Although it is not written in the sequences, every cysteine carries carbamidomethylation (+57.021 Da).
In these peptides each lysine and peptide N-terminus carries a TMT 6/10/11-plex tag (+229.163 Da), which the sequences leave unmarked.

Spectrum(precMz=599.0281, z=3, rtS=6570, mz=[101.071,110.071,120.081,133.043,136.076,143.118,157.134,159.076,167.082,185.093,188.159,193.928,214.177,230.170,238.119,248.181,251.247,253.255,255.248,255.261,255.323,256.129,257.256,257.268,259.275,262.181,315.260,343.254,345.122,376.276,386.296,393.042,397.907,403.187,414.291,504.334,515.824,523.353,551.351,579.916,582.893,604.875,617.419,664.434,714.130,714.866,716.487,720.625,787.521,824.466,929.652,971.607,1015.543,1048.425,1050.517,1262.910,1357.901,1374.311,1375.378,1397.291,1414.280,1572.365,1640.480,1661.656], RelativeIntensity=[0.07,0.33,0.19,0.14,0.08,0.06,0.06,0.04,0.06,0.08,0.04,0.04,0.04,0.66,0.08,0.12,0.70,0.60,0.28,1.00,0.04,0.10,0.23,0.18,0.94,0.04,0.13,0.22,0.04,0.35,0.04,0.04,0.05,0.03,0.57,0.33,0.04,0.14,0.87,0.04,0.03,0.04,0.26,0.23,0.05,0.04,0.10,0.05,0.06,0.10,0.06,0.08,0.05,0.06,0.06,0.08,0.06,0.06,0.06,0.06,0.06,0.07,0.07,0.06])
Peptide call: LAHLCPSAVLQK
Confidence in the match: 99%
Modifications: only the fixed ones; Molecular formula: C75[13C]8H141N19[15N]2O20S; Precursor mass error: +1.8 ppm; Intensity explained: 45%; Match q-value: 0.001; Precursor neutral mass: 1794.062 Da; Order not shown by the fragments: P6-S7
Matched peaks:
551.351: b3
230.170: whole tag
414.291: b2
376.276: y1
504.334: y2
110.071: imm H
617.419: y3
664.434: b4
343.254: b1
133.043: imm C(cam)
523.353: a3
315.260: a1
256.129: int(PSA)
716.487: y4
824.466: b5
238.119: int(PSA-H2O)
971.607: y7
101.071: imm Q
787.521: y5
386.296: a2
345.122: int(CPS)

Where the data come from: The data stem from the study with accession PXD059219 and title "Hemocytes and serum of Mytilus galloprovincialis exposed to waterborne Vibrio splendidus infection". Organism: Mytilus galloprovincialis. The protein sample was treated with trypsin for digestion. Source instrument: LTQ Orbitrap Elite.